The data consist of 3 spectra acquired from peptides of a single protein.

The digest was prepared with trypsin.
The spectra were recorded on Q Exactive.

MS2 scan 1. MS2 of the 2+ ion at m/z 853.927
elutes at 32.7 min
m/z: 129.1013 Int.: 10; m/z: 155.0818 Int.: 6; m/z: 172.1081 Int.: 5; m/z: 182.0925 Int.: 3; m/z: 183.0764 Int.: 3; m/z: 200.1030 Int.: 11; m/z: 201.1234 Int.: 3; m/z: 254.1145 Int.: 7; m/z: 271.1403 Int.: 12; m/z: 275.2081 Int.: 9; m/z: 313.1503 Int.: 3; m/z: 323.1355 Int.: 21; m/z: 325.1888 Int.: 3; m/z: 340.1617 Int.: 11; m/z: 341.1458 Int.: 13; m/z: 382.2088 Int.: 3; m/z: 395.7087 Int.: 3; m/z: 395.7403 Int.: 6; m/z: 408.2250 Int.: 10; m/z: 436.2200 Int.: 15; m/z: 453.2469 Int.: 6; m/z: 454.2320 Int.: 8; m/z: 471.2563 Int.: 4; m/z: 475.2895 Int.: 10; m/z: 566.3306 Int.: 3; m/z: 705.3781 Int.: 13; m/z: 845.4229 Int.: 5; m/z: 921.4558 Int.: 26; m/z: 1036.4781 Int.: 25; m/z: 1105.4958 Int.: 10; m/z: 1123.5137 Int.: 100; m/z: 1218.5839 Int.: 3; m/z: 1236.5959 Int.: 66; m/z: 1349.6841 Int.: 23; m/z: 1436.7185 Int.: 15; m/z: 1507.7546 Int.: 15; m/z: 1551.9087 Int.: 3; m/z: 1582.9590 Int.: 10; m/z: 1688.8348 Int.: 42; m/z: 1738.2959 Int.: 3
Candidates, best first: {"QAASLLSDSETEAEKK": "confident, 99%"}
Fragment matches: 129.1013 (y1-H2O+), 172.1081 (a2+), 182.0925 (b2-H2O+), 183.0764 (b2-NH3+), 200.1030 (b2+), 201.1234 (int SL), 254.1145 (b3-NH3+), 271.1403 (b3+), 275.2081 (y2+), 340.1617 (b4-H2O+), 341.1458 (b4-NH3+), 453.2469 (b5-H2O+), 454.2320 (b5-NH3+), 471.2563 (b5+), 475.2895 (y4+), 566.3306 (b6-H2O+), 705.3781 (y6+), 921.4558 (y8+), 1036.4781 (y9+), 1105.4958 (y10-H2O+), 1123.5137 (y10+), 1218.5839 (y11-H2O+), 1236.5959 (y11+), 1349.6841 (y12+), 1436.7185 (y13+), 1507.7546 (y14+)

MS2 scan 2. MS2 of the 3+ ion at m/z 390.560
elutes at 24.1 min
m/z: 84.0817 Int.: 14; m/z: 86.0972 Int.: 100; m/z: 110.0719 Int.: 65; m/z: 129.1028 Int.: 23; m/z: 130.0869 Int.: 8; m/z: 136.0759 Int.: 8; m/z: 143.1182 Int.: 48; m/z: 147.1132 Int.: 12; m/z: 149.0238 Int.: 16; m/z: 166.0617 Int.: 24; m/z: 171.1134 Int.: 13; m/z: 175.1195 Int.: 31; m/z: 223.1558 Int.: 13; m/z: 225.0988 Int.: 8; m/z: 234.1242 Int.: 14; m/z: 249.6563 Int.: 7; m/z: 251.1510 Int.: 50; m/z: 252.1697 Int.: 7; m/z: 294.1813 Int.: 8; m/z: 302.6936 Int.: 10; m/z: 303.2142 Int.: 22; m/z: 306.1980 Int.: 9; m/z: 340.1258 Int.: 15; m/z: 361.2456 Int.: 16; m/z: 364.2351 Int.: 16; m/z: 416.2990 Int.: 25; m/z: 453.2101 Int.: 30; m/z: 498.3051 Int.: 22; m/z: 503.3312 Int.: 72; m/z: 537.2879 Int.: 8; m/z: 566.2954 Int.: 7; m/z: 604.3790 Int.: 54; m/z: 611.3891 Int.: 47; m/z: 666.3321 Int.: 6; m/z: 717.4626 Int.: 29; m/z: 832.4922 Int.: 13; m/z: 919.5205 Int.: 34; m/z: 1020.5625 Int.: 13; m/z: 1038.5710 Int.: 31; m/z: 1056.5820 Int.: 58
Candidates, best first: {"IHSDLTSLKR": "confident, 99%"}
Fragment matches: 84.0817 (imm K-NH3), 86.0972 (imm L/I), 110.0719 (imm H), 175.1195 (y1+), 223.1558 (a2+), 225.0988 (int HS), 251.1510 (b2+), 252.1697 (y4++), 294.1813 (y5-NH3++), 302.6936 (y5++), 303.2142 (y2+), 340.1258 (int HSD), 416.2990 (y3+), 453.2101 (b4+), 503.3312 (y4+), 566.2954 (b5+), 604.3790 (y5+), 717.4626 (y6+), 832.4922 (y7+), 919.5205 (y8+), 1038.5710 (y9-H2O+), 1056.5820 (y9+)

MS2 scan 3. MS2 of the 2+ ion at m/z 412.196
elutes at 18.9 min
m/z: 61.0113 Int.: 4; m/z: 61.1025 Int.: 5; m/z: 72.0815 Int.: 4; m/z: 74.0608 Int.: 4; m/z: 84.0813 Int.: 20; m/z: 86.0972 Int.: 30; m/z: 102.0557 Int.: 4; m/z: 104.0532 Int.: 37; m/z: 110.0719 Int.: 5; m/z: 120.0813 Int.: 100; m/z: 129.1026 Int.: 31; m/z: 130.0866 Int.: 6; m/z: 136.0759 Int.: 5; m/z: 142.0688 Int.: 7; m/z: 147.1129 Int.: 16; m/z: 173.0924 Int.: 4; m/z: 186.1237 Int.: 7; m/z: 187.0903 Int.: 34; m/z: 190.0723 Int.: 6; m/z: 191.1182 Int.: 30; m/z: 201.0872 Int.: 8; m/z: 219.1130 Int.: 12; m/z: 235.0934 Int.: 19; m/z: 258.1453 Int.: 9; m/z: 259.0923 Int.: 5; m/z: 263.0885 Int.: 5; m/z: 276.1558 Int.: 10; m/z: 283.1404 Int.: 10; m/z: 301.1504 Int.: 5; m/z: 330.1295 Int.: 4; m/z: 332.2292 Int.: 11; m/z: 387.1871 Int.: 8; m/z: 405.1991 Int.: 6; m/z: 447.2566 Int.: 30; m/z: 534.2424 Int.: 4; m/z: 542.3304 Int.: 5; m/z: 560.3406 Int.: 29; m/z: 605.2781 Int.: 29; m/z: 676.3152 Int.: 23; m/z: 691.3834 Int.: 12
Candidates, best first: {"FAAEEEK": "confident, 99%"}
Fragment matches: 84.0813 (imm K-NH3), 102.0557 (imm E), 120.0813 (imm F), 129.1026 (y1-H2O+), 130.0866 (y1-NH3+), 147.1129 (y1+), 173.0924 (int AE-CO), 191.1182 (a2+), 201.0872 (int AE), 219.1130 (b2+), 258.1453 (y2-H2O+), 259.0923 (int EE), 276.1558 (y2+), 330.1295 (int AEE), 387.1871 (y3-H2O+), 405.1991 (y3+), 534.2424 (y4+), 605.2781 (y5+), 676.3152 (y6+)
Probably mixed in: MMLDGKK, 2+, precursor 411.71. Ions: 263.0885 (b2+), 332.2292 (y3+), 447.2566 (y4+), 560.3406 (y5+), 691.3834 (y6+)

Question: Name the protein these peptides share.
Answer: ATPase (FUT82_06450, A0A0B7GTE2, Treponema phagedenis).

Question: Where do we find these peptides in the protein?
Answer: QAASLLSDSETEAEKK (15-30), FAAEEEK (36-42), IHSDLTSLKR (75-84).

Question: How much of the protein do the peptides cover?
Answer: Coverage by residue: 33 of 99 (33%).